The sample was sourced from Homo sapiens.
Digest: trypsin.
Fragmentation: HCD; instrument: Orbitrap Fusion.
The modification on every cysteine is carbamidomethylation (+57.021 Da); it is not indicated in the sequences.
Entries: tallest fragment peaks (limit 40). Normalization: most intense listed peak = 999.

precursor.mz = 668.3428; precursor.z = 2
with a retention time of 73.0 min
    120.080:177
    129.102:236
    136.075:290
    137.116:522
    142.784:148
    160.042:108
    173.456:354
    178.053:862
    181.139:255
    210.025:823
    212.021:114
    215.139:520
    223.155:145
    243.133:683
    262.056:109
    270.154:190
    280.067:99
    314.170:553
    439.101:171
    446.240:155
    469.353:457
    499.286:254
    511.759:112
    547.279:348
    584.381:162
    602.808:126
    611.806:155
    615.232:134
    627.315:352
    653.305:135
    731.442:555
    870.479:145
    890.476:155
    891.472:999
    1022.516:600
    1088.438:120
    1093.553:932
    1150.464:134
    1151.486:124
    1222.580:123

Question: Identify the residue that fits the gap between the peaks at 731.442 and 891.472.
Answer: The difference is 160.030, which corresponds to cysteine (C) with carbamidomethylation, residue mass 160.031.

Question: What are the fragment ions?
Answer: 891.472 (y7); 1093.553 (y9); 243.133 (b2); 1022.516 (y8); 731.442 (y6); 314.170 (b3); 215.139 (a2); 469.353 (y4); 547.279 (y9^2); 181.139 (y1); 120.080 (imm. F); 584.381 (y5); 446.240 (y7^2); 611.806 (y10^2); 1222.580 (y10); 511.759 (y8^2)

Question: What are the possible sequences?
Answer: LEAMCFDGVK(+4)R(+6) [almost certain]

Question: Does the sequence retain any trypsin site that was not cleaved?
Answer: It has none.

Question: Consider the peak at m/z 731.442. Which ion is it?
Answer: Ion y6 is the peak at m/z 731.442: the last 6 residues (FDGVKR), charge 1+.